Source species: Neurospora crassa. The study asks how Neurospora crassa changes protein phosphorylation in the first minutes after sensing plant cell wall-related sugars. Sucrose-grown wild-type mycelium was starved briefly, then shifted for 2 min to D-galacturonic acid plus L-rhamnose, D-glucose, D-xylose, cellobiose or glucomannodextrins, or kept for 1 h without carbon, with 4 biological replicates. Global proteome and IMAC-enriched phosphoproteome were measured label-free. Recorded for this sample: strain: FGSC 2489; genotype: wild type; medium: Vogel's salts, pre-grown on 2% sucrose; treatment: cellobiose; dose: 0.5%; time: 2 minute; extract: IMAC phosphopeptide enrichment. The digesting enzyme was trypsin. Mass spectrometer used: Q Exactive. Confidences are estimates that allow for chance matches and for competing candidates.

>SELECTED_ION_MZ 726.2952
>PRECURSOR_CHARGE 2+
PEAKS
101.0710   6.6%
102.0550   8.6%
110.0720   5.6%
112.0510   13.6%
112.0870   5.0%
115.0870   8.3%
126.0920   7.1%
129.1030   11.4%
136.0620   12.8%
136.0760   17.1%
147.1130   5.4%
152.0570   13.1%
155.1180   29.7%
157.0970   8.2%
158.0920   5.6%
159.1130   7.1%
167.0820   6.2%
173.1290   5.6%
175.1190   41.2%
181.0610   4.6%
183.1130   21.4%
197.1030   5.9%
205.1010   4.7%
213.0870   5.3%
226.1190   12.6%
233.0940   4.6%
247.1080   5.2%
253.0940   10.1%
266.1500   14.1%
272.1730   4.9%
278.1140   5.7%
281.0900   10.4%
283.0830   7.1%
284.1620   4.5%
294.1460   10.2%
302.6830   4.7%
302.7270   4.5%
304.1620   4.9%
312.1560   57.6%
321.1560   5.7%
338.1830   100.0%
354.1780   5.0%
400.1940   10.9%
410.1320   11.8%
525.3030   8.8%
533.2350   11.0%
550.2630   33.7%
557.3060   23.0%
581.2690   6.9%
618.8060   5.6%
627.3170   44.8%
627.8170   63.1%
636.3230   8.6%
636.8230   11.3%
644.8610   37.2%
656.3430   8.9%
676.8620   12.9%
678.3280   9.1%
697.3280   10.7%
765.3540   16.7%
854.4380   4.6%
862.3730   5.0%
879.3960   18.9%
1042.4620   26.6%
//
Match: S[+79.9663]LEYNSQPDYR
Probability correct: 0.99
PTMs: phosphorylation on S1; Formula: C59H87N16O25P; Theoretical neutral mass: 1450.5766 Da; Precursor mass error: -0.5 ppm; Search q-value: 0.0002; From protein: Ketol-acid reductoisomerase, mitochondrial (ilv-2, P38674); Position in protein: 361-371; Residues whose order the peaks leave open: S1-L2, P8-D9
Peak identities: y1 (175.1190), y2 (338.1830), y4 (550.2630), y5 (678.3280), y6 (765.3540), y7 (879.3960), y8 (1042.4620), b2 (281.0900), b3 (410.1320), y1-NH3 (158.0920), y2-NH3 (321.1560), y4-NH3 (533.2350), y7-NH3 (862.3730), b2-H3PO4 (183.1130), b3-H3PO4 (312.1560), a2 (253.0940), internal PD (213.0870), internal QP (226.1190), internal YN (278.1140), imm(Q) (101.0710), imm(E) (102.0550), imm(R-NH3) (112.0870), imm(Y) (136.0760)